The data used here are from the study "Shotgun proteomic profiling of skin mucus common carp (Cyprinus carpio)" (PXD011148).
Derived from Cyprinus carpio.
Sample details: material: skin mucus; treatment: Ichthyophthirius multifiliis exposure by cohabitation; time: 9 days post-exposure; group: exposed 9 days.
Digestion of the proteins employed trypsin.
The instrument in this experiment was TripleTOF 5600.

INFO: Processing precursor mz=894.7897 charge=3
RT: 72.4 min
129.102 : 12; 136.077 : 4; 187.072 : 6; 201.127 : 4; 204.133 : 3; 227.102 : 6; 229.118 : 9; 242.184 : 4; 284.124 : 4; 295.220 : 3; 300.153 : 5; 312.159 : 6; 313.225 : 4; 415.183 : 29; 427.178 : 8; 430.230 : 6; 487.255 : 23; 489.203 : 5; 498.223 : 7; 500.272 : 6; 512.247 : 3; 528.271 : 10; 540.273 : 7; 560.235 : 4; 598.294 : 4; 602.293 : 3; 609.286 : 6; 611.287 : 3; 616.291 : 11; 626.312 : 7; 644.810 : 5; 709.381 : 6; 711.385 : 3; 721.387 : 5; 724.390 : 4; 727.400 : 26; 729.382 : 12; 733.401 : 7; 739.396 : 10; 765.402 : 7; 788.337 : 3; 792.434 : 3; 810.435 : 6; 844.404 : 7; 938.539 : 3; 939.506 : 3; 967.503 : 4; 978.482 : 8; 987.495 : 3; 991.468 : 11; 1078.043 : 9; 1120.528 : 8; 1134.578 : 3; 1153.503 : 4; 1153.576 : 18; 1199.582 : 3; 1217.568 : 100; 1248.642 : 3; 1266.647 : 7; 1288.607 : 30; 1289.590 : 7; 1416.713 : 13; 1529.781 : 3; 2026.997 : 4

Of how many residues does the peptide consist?
A total of 25 residues.

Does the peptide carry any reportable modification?
No modifications to list.

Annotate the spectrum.
204.133 (y2), 430.230 (y4), 487.255 (y5), 616.291 (y6), 729.382 (y7), 844.404 (y8), 991.468 (y9), 1120.528 (y10), 1217.568 (y11), 609.286 (y11^2), 1288.607 (y12), 644.810 (y12^2), 1416.713 (y13), 1529.781 (y14), 765.402 (y14^2), 978.482 (y18^2), 2026.997 (y19), 1078.043 (y20^2), 1134.578 (y21^2), 1248.642 (y23^2), 187.072 (b2), 300.153 (b3), 415.183 (b4), 528.271 (b5), 727.400 (b7), 1153.576 (b11), 1266.647 (b12), 733.401 (b14^2), 129.102 (y1-H2O), 598.294 (y6-H2O), 1199.582 (y11-H2O), 709.381 (b7-H2O), 724.390 (b14-H2O^2), 500.272 (a5), 227.102 (int. PE), 229.118 (int. DI), 284.124 (int. APD), 313.225 (int. IKA)

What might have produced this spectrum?
ADIDIKAPDVDIKAPEFDIEGPEGK - confident

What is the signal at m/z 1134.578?
Ion: y21^2. m/z: 1134.578. Corresponds to the last 21 residues (IKAPDVDIKAPEFDIEGPEGK), charge 2+.

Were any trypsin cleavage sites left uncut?
The number of missed sites is 2: after K6 and K13.

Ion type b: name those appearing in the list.
b2, b3, b4, b5, b7, b11, b12 and b14.